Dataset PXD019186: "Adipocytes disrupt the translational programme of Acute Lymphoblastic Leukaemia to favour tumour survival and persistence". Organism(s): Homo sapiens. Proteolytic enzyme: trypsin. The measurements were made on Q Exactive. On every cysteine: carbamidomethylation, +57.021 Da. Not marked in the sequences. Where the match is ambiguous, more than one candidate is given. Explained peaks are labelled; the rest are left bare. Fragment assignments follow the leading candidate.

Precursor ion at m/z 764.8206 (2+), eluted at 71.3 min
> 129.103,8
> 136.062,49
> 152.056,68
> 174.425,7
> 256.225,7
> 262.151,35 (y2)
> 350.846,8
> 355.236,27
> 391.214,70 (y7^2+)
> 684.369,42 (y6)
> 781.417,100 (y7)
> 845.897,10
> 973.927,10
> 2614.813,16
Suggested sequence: ARS[+79.9663]WS[+79.9663]PPPEVSR [90%]
Elemental formula: C60H95N19O24P2 | Precursor mass error: -0.4 ppm | Bonds covered: 3 of 11 | Stretches of unproven order: A1-S5, P7-V10, S11-R12